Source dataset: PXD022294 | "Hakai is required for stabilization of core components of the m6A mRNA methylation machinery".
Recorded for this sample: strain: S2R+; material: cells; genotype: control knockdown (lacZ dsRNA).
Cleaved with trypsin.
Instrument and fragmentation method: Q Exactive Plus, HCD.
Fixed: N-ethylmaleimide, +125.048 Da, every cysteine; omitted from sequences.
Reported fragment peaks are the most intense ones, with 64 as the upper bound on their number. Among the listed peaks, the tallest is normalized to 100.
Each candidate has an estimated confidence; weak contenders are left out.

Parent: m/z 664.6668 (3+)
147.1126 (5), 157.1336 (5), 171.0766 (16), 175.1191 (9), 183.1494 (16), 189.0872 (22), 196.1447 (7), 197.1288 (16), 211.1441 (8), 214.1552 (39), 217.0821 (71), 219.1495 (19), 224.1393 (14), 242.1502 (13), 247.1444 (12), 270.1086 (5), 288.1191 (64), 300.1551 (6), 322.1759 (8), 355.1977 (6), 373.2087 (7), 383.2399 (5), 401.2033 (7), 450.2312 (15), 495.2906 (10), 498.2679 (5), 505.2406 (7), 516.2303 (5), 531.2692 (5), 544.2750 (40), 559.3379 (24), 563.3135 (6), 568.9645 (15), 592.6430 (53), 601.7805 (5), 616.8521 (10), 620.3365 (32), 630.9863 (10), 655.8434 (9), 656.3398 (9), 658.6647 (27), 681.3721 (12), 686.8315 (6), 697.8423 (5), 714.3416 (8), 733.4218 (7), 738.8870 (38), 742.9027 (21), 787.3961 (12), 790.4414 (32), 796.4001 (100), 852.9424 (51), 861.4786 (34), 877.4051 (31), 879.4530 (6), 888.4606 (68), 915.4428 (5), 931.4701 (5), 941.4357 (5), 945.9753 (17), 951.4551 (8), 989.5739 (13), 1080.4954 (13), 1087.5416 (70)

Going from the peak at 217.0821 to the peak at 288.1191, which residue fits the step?
Between the peaks lies a gap of 71.0370, matching alanine (A), for which the residue mass is 71.0371.

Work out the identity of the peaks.
175.12 = y1 | 450.23 = y4 | 563.31 = y5 | 620.34 = y6 | 733.42 = y7 | 790.44 = y8 | 861.48 = y9 | 989.57 = y10 | 495.29 = y10^2 | 559.34 = y11^2 | 616.85 = y12^2 | 681.37 = y13^2 | 738.89 = y14^2 | 796.40 = y15^2 | 852.94 = y16^2 | 568.96 = y16^3 | 888.46 = y17^2 | 592.64 = y17^3 | 945.98 = y18^2 | 630.99 = y18^3 | 217.08 = b2 | 288.12 = b3 | 401.20 = b4 | 516.23 = b5 | 601.78 = b11^2 | 686.83 = b13^2 | 787.40 = y15-H2O^2 | 879.45 = y17-H2O^2 | 270.11 = b3-H2O | 189.09 = a2 | 373.21 = a4 | 658.66 = precursor-H2O^3 | 242.15 = AGL internal | 300.16 = DAL internal

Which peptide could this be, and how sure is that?
TDALDDEDKKAGLGLSSTR
ID confidence: secure, 99%